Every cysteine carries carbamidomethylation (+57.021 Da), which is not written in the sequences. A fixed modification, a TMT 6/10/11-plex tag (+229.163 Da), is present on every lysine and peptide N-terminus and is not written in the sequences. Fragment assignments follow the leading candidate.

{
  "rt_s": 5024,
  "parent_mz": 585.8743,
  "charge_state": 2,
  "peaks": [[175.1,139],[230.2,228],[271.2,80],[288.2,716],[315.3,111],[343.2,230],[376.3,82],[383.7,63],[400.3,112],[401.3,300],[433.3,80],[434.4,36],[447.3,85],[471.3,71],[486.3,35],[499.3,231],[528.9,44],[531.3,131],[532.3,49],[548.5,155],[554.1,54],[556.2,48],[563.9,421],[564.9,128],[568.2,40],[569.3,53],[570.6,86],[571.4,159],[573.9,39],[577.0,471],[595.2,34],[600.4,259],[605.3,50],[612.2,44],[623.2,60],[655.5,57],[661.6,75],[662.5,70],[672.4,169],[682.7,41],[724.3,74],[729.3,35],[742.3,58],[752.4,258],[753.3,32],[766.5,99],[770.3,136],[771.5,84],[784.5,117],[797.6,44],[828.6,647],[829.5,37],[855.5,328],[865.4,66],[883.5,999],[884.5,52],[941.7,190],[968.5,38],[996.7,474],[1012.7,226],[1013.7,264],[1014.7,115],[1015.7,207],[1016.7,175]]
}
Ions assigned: 175.1 (y1), 288.2 (y2), 571.4 (y5), 672.4 (y6), 771.5 (y7), 828.6 (y8), 343.2 (b1), 400.3 (b2), 499.3 (b3), 600.4 (b4), 784.5 (b6), 883.5 (b7), 996.7 (b8), 271.2 (y2-NH3), 766.5 (b6-H2O), 315.3 (a1), 471.3 (a3), 577.0 (p-H2O²⁺), 829.5 (y8 isotope), 884.5 (b7 isotope)
Putative peptide: LGVTPSVIR [secure]
PTMs: only the fixed ones
Chemical formula: C50[13C]4H96N13[15N]O14
Error: +0.5 ppm
Share of listed intensity explained: 52%
Measured neutral mass: 1169.734 Da

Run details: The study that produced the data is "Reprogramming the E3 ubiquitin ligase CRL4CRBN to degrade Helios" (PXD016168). The analysed material came from Homo sapiens. Conditions of this sample: run type: fraction series; strain: Jurkat; material: cells; health: T-cell acute lymphoblastic leukemia cell line; time: 4 hours; tmt channels: vehicle (DMSO) x3, ALV1 1 µM, ALV2 1 µM; fraction: 15. The sample was digested using trypsin. Which instrument and fragmentation? Orbitrap Fusion Lumos and CID. The fragment scans are low resolution (about ±0.5 m/z).